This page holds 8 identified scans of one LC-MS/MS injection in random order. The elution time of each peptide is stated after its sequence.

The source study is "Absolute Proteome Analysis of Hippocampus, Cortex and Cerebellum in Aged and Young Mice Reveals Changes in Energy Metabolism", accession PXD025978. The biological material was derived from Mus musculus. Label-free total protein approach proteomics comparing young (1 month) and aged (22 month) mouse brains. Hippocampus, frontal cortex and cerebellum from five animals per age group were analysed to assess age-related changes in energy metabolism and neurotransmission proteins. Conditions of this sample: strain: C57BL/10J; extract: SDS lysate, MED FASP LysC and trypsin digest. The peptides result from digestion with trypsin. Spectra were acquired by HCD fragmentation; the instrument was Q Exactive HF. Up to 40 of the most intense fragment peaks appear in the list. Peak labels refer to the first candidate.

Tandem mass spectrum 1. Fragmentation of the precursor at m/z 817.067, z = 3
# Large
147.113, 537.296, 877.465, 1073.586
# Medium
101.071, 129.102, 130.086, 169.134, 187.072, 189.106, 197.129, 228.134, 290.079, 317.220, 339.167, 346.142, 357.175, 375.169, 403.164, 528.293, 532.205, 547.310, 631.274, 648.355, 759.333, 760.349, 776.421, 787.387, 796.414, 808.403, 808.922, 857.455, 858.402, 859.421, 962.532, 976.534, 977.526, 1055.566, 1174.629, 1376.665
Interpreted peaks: 147.113 = y1 +K, 317.220 = y3 +AV, 547.310 = y5 +TE, 648.355 = y6 +T, 776.421 = y7 +Q, 877.465 = y8 +T, 976.534 = y9 +V, 1073.586 = y10 +P, 537.296 = y10++, 1174.629 = y11 +T, 187.072 = b2 +AD, 290.079 = b3 +C, 403.164 = b4 +I, 532.205 = b5 +E, 631.274 = b6 +V, 759.333 = b7 +Q, 858.402 = b8 +V, 129.102 = y1-H2O, 130.086 = y1-NH3, 1055.566 = y10-H2O, 528.293 = y10-H2O++, 787.387 = y15-H2O++, 375.169 = a4, 169.134 = internal PV-CO, 197.129 = internal PV, 228.134 = internal VQ, 339.167 = internal EVQ-H2O, 346.142 = internal CIE, 357.175 = internal EVQ, 101.071 = Imm-Q
Rank 1: ADCIEVQVQSSDTPVTQTTEAVK 99%
Recorded at 73.7 min

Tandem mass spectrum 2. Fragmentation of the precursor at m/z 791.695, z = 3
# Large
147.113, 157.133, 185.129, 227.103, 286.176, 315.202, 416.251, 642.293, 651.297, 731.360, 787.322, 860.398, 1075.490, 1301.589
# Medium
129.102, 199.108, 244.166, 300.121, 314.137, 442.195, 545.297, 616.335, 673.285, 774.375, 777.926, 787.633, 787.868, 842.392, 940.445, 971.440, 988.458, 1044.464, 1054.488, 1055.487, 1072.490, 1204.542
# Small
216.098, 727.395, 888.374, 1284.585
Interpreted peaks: 147.113 = y1 +K, 315.202 = y3 +PA, 416.251 = y4 +T, 545.297 = y5 +E, 616.335 = y6 +A, 731.360 = y7 +D, 860.398 = y8 +E, 988.458 = y9 +Q, 1075.490 = y10 +S, 1204.542 = y11 +E, 1301.589 = y12 +P, 651.297 = y12++, 1044.464 = y21++, 185.129 = b2 +AL, 286.176 = b3 +T, 1072.490 = b12, 129.102 = y1-H2O, 842.392 = y8-H2O, 971.440 = y9-NH3, 642.293 = y12-H2O++, 940.445 = b11-H2O, 1054.488 = b12-H2O, 157.133 = a2, 199.108 = internal TP, 216.098 = internal SQ, 227.103 = internal PE, 300.121 = internal PDS, 314.137 = internal TPD, 442.195 = internal PESQ
Rank 1: ALTPDSASSGANPESQEDAETPAK 99%
Recorded at 46.0 min

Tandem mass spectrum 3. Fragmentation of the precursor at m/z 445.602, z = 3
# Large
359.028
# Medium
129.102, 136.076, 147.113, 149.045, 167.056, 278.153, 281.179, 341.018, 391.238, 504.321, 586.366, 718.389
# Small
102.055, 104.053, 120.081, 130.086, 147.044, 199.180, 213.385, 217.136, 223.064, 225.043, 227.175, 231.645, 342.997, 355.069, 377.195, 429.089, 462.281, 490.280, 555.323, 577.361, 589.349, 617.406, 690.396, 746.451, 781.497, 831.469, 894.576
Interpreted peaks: 147.113 = y1 +K, 278.153 = y2 +M, 391.238 = y3 +L, 504.321 = y4 +L, 617.406 = y5 +I, 746.451 = y6 +E, 586.366 = y10++, 377.195 = b3 +YGR, 490.280 = b4 +I, 589.349 = b5 +V, 718.389 = b6 +E, 831.469 = b7 +I, 129.102 = y1-H2O, 130.086 = y1-NH3, 577.361 = y10-H2O++, 462.281 = a4, 690.396 = a6, 102.055 = Imm-E, 104.053 = Imm-M, 136.076 = Imm-Y
Rank 1: YGRIVEILLMK 99%
Recorded at 87.3 min

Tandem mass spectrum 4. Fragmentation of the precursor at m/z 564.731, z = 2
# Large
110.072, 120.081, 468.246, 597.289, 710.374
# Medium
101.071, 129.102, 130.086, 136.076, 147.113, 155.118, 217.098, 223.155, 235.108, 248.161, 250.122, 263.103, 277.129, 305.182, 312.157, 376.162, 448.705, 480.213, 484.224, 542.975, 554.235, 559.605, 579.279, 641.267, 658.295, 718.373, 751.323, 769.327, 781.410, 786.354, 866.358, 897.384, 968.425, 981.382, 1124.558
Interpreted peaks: 147.113 = y1 +K, 250.122 = y2 +C, 480.213 = y4 +TE, 579.279 = y5 +V, 751.323 = y7 +GD, 866.358 = y8 +D, 981.382 = y9 +D, 263.103 = b2 +FD, 129.102 = y1-H2O, 130.086 = y1-NH3, 235.108 = a2, 120.081 = Imm-F
Rank 1: FDDGDVTECK 99%
Recorded at 39.0 min

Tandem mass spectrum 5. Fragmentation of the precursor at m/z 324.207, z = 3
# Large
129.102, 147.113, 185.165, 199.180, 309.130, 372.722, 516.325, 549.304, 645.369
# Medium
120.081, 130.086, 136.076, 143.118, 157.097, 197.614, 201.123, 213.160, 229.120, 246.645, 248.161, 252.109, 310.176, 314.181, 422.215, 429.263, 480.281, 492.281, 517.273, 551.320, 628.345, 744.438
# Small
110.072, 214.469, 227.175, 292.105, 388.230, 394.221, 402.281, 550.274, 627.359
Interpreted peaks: 147.113 = y1 +K, 402.281 = y3 +VR, 516.325 = y4 +N, 645.369 = y5 +E, 744.438 = y6 +V, 372.722 = y6++, 429.263 = y7++ +L, 227.175 = b2 +LL, 129.102 = y1-H2O, 130.086 = y1-NH3, 627.359 = y5-H2O, 628.345 = y5-NH3, 314.181 = y5-H2O++, 551.320 = b5-H2O, 199.180 = a2, 185.165 = internal LV-CO, 201.123 = internal VE-CO, 213.160 = internal LV, 229.120 = internal VE
Rank 1: LLVENVRK 99%
Another precursor seems to contribute: NHGIAGLYK, 3+, precursor 324.85. Ions: 252.109 = b2, 309.130 = b3, 310.176 = y2, 422.215 = b4, 480.281 = y4, 550.274 = b6
Recorded at 34.1 min

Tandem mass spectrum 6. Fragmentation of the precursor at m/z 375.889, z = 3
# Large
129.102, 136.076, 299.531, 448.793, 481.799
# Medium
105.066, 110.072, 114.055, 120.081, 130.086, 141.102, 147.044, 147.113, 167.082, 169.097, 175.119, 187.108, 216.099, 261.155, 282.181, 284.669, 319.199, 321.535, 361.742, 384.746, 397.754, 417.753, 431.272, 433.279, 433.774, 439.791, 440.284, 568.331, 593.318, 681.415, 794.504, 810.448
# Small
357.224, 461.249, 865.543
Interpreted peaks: 147.113 = y1 +K, 431.272 = y3 +QR, 568.331 = y4 +H, 284.669 = y4++, 681.415 = y5 +L, 794.504 = y6 +L, 397.754 = y6++, 865.543 = y7 +A, 481.799 = y8++ +P, 321.535 = y8+++, 129.102 = y1-H2O, 130.086 = y1-NH3, 282.181 = internal PAL, 110.072 = Imm-H, 136.076 = Imm-Y
Rank 1: YPALLHQRK 99%
Recorded at 29.3 min

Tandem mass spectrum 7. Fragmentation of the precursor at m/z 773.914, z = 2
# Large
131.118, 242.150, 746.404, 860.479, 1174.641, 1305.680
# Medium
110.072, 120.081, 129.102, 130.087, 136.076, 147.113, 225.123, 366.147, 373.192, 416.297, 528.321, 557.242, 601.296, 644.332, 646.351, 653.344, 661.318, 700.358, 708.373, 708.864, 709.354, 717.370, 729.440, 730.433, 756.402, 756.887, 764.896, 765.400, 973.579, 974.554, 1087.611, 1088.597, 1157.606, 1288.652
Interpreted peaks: 147.113 = y1 +K, 416.297 = y3 +RL, 729.440 = y6 +NQA, 860.479 = y7 +M, 973.579 = y8 +L, 1087.611 = y9 +N, 1174.641 = y10 +S, 1305.680 = y11 +M, 653.344 = y11++, 717.370 = y12++ +Q, 242.150 = b2 +IQ, 373.192 = b3 +M, 129.102 = y1-H2O, 130.087 = y1-NH3, 1157.606 = y10-NH3, 1288.652 = y11-NH3, 644.332 = y11-H2O++, 708.373 = y12-H2O++, 708.864 = y12-NH3++, 225.123 = b2-NH3, 557.242 = b5-NH3, 765.400 = prec-NH3++
Rank 1: IQMSNLMNQARLK 99%
Recorded at 65.8 min

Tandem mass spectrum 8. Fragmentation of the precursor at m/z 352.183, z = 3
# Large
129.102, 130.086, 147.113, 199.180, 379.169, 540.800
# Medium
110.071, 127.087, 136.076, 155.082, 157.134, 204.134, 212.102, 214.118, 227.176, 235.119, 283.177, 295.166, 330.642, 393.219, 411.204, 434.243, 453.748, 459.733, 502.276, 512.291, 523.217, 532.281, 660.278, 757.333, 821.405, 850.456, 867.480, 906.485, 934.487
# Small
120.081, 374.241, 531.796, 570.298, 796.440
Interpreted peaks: 147.113 = y1 +K, 204.134 = y2 +G, 523.217 = y5 +CSE, 660.278 = y6 +H, 330.642 = y6++, 757.333 = y7 +P, 379.169 = y7++, 129.102 = y1-H2O, 130.086 = y1-NH3, 157.134 = a2, 110.071 = Imm-H
Rank 1: ALIPHCSEGK 99%
Recorded at 34.5 min